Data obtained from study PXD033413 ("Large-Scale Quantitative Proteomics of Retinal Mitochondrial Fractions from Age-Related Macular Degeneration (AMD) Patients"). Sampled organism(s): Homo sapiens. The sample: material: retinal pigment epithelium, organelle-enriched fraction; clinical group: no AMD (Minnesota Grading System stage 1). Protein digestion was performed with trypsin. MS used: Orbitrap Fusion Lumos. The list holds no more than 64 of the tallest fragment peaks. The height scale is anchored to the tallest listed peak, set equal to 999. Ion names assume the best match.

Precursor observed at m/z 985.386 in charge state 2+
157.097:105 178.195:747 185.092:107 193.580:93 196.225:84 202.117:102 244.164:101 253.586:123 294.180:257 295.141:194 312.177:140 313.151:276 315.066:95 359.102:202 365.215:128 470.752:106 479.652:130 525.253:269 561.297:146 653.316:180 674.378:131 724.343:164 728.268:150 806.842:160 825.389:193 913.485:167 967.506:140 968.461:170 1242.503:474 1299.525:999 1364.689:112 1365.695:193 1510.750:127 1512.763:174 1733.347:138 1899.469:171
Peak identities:
internal-SP-CO: 157.097
internal-SP: 185.092
y2: 294.180
internal-PSQ-H2O: 295.141
internal-PSQ: 313.151
b3: 359.102
y3: 365.215
y4: 525.253
y5: 653.316
y6: 724.343
b7: 728.268
y7: 825.389
y10: 1242.503
y11: 1299.525
Sequence: (-17.03)-QC(+57.02)SPSQGPC(+57.02)C(+57.02)TAQC(+57.02)AFK
Assignment confidence: high, 99%
Elemental formula: C78H120N24O28S4
Monoisotopic mass: 1968.7587 Da
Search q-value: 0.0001
Residues the ladder does not order: Q1-S3, P4-Q6, P8-C10, F16-K17